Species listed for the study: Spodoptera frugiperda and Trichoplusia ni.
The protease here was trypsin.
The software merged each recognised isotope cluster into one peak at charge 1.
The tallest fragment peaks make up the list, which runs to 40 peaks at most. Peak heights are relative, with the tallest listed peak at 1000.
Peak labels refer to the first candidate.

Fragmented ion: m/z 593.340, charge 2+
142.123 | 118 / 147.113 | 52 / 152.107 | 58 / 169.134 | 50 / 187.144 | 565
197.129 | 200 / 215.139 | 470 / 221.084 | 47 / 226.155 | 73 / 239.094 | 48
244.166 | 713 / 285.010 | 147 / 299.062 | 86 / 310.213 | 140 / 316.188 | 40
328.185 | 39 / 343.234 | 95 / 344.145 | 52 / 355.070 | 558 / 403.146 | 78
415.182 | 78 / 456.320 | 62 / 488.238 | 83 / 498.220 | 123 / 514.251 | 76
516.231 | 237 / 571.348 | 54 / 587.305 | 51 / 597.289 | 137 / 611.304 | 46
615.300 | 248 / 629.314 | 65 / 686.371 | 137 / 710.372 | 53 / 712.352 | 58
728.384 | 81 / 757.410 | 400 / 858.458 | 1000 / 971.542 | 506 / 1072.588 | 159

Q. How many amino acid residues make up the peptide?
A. Length: 11 residues.

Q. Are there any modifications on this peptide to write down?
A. None.

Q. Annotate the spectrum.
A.
858.458 → y8
244.166 → y2
187.144 → a2
971.542 → y9
215.139 → b2
757.410 → y7
197.129 → b2-H2O
1072.588 → y10
310.213 → b3-H2O
686.371 → y6
343.234 → y3
415.182 → ADDL internal
403.146 → TADD internal
226.155 → y2-H2O
456.320 → y4
712.352 → b7-H2O
571.348 → y5
147.113 → y1
344.145 → DDL internal
316.188 → TIT internal
328.185 → DLV internal

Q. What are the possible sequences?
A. LTITADDLVPK, confident

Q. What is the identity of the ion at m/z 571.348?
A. m/z 571.348 is y5: the last 5 residues (DLVPK), charge 1+.

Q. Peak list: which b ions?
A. b2.

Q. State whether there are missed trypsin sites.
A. Missed cleavages: none.